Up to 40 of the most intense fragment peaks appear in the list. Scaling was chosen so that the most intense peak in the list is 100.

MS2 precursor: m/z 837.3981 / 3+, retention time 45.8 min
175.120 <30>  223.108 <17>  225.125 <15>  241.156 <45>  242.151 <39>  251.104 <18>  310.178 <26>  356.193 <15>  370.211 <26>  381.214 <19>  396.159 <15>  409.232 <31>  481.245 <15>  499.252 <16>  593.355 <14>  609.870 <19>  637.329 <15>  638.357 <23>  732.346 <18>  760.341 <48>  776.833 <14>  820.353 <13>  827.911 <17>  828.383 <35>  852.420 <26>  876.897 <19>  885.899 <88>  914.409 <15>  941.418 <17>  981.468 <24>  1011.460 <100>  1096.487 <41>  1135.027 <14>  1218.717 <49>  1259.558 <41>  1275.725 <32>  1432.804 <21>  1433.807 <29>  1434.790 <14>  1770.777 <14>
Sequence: LQGQK(+56.03)EPGDQGPAHPPGADMSHSL
Match probability: 0.40
Measured neutral mass: 2509.172 Da
Explained peaks:
175.120 <30>(none)  223.108 <17>(none)  225.125 <15>(b2-NH3)  241.156 <45>(none)  242.151 <39>(b2)  251.104 <18>(none)  310.178 <26>(none)  356.193 <15>(y3)  370.211 <26>(internal-GQK(+56.03))  381.214 <19>(none)  396.159 <15>(none)  409.232 <31>(none)  481.245 <15>(none)  499.252 <16>(internal-GQK(+56.03)E)  593.355 <14>(none)  609.870 <19>(none)  637.329 <15>(none)  638.357 <23>(none)  732.346 <18>(none)  760.341 <48>(y7)  776.833 <14>(none)  820.353 <13>(none)  827.911 <17>(none)  828.383 <35>(none)  852.420 <26>(none)  876.897 <19>(y18-H2O^2)  885.899 <88>(y18^2)  914.409 <15>(y9)  941.418 <17>(y19-H2O^2)  981.468 <24>(none)  1011.460 <100>(y10)  1096.487 <41>(none)  1135.027 <14>(y22^2)  1218.717 <49>(none)  1259.558 <41>(none)  1275.725 <32>(none)  1432.804 <21>(none)  1433.807 <29>(none)  1434.790 <14>(none)  1770.777 <14>(y18)

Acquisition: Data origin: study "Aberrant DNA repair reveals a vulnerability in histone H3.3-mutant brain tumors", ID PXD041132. Organism: Homo sapiens. For digestion, trypsin was used. The fragmentation method was HCD, and the measurements were made on Q Exactive HF.